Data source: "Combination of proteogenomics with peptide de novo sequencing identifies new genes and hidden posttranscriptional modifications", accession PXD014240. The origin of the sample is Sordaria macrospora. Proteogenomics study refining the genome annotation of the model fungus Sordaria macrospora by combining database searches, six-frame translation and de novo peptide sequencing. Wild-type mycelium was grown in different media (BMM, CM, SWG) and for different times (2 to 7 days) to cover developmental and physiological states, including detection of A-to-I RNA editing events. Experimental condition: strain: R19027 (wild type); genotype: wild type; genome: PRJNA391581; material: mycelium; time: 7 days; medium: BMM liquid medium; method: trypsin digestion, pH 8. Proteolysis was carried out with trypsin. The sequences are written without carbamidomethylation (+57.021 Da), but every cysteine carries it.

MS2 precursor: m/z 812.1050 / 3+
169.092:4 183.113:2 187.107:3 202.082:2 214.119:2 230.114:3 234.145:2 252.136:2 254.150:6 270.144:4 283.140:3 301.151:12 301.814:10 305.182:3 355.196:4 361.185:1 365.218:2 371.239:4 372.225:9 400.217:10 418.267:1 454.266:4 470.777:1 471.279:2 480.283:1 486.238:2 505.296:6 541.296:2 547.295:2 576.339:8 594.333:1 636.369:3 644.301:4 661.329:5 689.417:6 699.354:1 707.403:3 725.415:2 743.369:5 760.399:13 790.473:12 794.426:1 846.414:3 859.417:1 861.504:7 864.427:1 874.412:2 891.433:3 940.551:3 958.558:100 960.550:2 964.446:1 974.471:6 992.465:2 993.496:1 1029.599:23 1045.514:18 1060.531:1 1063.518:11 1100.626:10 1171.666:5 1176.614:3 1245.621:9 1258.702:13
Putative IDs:
- VSNVFNVMTALSAAAPATLASLASK, high, 99%
Modified residues: none
Calculated mass: 2433.2937 Da
Backbone bonds with an ion: 21 of 24
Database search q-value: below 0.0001
Protein match: DUF676 domain-containing protein (SMACR_07853, A0A8S8ZFI6)
Taxon: Sordaria macrospora
Order taken from the database: V1-S2, T9-A10, S24-K25
Fragment assignments:
187.11	b2
202.08	internal-SN
214.12	internal-NV
230.11	internal-SAA
234.15	y2
252.14	internal-PAT-H2O
270.14	internal-PAT
283.14	b3-H2O
301.15	b3
305.18	y3
361.19	internal-NVF
372.23	a4
400.22	b4
418.27	y4
454.27	internal-PATLA
470.78	y10-H2O 2+
505.30	y5
541.30	internal-PATLAS
547.30	b5
576.34	y6
644.30	b6-NH3
661.33	b6
689.42	y7
743.37	b7-NH3
760.40	b7
790.47	y8
861.50	y9
874.41	b8-NH3
891.43	b8
940.55	y10-H2O
958.56	y10
974.47	b9-H2O
1029.60	y11
1045.51	b10-H2O
1063.52	b10
1100.63	y12
1171.67	y13
1176.61	b11
1245.62	b12-H2O
1258.70	y14